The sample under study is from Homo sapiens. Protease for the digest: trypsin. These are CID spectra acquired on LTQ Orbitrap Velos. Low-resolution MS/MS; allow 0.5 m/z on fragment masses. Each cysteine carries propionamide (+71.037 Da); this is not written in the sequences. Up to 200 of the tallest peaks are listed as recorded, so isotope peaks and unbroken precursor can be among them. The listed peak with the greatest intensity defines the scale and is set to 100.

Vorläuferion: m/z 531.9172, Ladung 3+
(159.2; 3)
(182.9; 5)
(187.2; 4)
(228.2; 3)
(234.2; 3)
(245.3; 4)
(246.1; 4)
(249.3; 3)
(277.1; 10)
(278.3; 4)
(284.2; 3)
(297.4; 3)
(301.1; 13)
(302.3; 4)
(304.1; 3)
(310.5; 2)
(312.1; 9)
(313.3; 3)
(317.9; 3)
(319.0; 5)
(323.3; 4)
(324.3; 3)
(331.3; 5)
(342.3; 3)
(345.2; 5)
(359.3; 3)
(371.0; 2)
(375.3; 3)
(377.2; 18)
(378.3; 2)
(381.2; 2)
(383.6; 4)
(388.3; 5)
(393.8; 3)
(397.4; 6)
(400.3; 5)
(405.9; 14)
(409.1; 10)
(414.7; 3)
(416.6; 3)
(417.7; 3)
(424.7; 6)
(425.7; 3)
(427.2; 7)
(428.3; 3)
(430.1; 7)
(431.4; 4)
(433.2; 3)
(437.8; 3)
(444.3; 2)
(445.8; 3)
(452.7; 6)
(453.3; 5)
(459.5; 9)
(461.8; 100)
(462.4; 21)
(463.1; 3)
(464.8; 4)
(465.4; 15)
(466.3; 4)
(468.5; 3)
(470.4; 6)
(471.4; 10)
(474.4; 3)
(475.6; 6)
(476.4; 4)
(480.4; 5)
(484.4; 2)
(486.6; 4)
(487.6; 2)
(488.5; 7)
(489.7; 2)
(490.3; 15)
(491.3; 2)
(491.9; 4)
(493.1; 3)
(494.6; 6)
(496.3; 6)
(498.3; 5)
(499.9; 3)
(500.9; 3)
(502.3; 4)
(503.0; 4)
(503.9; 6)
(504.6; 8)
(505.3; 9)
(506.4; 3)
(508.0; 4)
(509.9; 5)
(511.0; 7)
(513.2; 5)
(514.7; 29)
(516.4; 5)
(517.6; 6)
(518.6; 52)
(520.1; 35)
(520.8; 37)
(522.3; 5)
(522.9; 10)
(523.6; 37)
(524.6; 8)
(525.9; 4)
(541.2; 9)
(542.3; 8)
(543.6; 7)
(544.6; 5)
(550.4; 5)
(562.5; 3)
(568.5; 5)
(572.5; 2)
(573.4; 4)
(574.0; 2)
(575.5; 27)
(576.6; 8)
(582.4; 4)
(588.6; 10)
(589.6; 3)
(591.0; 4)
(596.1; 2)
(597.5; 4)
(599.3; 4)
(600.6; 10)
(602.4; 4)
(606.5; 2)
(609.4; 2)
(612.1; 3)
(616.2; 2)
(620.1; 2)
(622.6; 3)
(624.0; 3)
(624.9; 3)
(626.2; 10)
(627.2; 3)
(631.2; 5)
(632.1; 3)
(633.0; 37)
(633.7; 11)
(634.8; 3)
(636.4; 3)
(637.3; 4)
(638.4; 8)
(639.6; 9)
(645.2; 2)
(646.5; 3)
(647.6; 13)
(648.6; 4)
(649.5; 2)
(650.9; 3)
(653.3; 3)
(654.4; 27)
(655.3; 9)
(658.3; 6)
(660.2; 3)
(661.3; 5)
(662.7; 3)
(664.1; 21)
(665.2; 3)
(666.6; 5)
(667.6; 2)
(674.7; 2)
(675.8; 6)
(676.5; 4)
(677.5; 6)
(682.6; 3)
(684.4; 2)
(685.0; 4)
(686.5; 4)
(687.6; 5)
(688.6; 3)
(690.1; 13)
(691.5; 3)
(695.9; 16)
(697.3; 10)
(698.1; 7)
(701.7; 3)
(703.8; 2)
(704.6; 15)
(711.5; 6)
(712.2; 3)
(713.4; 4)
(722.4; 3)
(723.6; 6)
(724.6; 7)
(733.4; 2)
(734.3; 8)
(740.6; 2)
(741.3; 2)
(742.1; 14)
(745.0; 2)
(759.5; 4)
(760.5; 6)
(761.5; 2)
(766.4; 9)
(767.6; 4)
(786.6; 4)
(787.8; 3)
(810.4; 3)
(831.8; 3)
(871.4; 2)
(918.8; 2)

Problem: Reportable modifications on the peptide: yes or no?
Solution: Yes. Modification(s): oxidation on M9.

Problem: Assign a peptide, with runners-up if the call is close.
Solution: EAEDNIREM[Oxidation]LMAR
Match confidence: 0.99

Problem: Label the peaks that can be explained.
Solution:
* 377.2 = y3
* 490.3 = y4
* 637.3 = y5
* 766.4 = y6
* 461.8 = y7^2+
* 518.6 = y8^2+
* 575.5 = y9^2+
* 633.0 = y10^2+
* 697.3 = y11^2+
* 465.4 = y11^3+
* 312.1 = b3-H2O
* 541.2 = b5-H2O
* 405.9 = b7-H2O^2+
* 378.3 = y3 13C
* 491.3 = y4 13C
* 767.6 = y6 13C

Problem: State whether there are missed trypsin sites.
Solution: Yes, 1; the enzyme did not cut after R7.

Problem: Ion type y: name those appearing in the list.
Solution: y3, y4, y5, y6, y7, y8, y9, y10 and y11.

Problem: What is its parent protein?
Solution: Prefoldin subunit 1 (PFDN1, O60925), residues 107 to 119.

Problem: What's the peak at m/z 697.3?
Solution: That's y11^2+ at m/z 697.3, in other words the last 11 residues (EDNIREMLMAR), charge 2+.